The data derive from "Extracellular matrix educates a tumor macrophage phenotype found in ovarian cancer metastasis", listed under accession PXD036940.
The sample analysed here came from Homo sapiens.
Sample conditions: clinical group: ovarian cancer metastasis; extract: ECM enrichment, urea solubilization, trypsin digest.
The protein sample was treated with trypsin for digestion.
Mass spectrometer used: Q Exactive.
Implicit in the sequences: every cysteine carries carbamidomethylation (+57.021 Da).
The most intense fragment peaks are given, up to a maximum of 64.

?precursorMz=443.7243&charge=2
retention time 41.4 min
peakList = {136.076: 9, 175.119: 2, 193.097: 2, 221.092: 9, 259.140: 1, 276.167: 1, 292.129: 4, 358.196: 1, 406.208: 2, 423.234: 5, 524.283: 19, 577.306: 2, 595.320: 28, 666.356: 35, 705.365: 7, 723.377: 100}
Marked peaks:
- y1 +R, 175.119
- y2 +T, 276.167
- y3 +F, 423.234
- y4 +T, 524.283
- y5 +A, 595.320
- y6 +A, 666.356
- y7 +G, 723.377
- b2 +YG, 221.092
- b3 +A, 292.129
- y2-NH3, 259.140
- y3-NH3, 406.208
- y5-H2O, 577.306
- y7-H2O, 705.365
- a2, 193.097
- immonium Y, 136.076
Possible sequences: {"YGAATFTR": "99%"}
Calculated mass: 885.4345 Da | Precursor mass error: -0.5 ppm | Residues the ladder does not order: none